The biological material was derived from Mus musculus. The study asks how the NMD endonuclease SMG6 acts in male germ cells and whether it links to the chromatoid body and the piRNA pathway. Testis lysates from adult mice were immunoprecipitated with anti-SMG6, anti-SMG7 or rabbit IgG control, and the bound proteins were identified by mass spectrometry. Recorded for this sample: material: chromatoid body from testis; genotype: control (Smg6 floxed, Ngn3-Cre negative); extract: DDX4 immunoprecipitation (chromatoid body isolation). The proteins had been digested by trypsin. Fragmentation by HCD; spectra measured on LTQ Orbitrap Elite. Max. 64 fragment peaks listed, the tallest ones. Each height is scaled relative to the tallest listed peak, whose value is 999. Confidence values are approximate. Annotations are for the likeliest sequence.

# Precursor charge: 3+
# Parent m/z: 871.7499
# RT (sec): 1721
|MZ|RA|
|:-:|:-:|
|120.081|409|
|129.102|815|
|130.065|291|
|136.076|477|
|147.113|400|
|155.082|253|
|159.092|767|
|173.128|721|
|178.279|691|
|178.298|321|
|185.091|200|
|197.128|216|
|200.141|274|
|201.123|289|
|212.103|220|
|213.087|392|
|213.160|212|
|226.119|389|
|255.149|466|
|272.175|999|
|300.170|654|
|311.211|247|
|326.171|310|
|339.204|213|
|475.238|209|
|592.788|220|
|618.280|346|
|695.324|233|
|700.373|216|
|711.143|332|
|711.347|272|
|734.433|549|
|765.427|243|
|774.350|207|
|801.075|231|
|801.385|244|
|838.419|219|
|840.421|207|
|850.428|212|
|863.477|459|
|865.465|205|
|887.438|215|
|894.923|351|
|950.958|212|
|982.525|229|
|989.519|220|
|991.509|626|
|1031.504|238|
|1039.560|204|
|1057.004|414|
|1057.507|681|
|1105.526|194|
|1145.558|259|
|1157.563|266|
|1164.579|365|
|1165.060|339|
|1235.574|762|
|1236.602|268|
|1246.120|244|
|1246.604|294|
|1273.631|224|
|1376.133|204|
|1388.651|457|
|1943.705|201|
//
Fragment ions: y1+ = 147.113, y6+ = 734.433, y8+ = 1031.504, y9+ = 1145.558, y11+ = 1273.631, y12+ = 1388.651, y14++ = 801.385, y16++ = 950.958, y18++ = 1057.004, y20++ = 1157.563, b2+ = 300.170, y1-H2O+ = 129.102, y19-NH3++ = 1105.526, b6-H2O+ = 695.324, a2+ = 272.175, int. PDI = 326.171, int. PMFV = 475.238, imm F = 120.081, imm W = 159.092, y18++ iso1 = 1057.507
Candidates, best first: {"WLSNPDIWNVDGANC[Carbamidomethyl]HPMFVLK": "90%"}
PTMs: carbamidomethylation on C15; Elemental formula: C119H173N31O32S2; Calculated monoisotopic mass: 2612.2304 Da; Mass error: -1.0 ppm; Matched intensity: 38%; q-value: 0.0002; Observed mass: 2612.228 Da; Order taken from the database: W1-L2, S3-N4, P5-D6, I7-W8, N9-V10, G12-A13, C15-H16, P17-L21
Probable second peptide in the scan: GPAIGIDLGTTYSC[Carbamidomethyl]VGVFQHGKVEIIANDQGNR (4+, m/z 872.44): b2+ = 155.082, b3+ = 226.119, b4+ = 339.204, y7+ = 774.350, y8+ = 887.438